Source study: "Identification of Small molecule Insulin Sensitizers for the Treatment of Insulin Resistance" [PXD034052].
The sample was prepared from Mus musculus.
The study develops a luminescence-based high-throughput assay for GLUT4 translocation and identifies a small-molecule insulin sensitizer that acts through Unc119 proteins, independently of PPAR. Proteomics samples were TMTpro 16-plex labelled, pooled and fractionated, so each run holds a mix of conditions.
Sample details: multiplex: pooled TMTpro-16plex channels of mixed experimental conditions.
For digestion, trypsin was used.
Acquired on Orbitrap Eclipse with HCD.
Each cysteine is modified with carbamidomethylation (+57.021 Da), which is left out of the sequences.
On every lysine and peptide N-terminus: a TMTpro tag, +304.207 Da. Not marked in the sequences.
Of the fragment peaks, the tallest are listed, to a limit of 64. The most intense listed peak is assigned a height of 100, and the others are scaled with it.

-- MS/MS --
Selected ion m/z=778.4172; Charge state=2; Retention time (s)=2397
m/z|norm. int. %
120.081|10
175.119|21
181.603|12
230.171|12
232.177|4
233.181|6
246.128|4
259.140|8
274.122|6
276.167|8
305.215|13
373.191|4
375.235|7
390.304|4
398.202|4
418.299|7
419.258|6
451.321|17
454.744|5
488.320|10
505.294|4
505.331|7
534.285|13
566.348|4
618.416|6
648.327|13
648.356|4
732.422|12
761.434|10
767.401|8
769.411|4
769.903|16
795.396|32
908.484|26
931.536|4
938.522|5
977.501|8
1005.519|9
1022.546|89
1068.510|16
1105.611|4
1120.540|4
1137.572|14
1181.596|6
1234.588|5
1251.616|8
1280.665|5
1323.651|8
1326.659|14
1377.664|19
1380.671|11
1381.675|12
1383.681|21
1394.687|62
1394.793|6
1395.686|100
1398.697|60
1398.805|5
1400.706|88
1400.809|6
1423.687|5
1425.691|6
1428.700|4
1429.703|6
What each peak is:
- 175.119: y1
- 276.167: y2
- 375.235: y3
- 488.320: y4
- 648.356: y5
- 761.434: y6
- 1022.546: y8
- 1137.572: y9
- 419.258: b1
- 534.285: b2
- 648.327: b3
- 795.396: b4
- 908.484: b5
- 1068.510: b6
- 1181.596: b7
- 1280.665: b8
- 259.140: y2-NH3
- 1005.519: y8-NH3
- 1120.540: y9-NH3
- 767.401: a4
- 769.411: precursor-H2O++
- 769.903: precursor-NH3++
- 373.191: int(CLV)
- 120.081: immonium F
- 305.215: cleaved tag
Plausible peptides:
1. NDNFICLVTR (prob. 99%)
Elemental formula: C61[13C]7H111N17[15N]2O20S
Calculated monoisotopic mass: 1554.8149 Da
Error: +3.2 ppm
Intensity explained: 38%
Cleavages seen: 9 of 9
Protein match: Biorientation of chromosomes in cell division protein 1-like 1 (Bod1l, E9Q6J5)
Position in protein: 1711-1720
Protein's organism: Mus musculus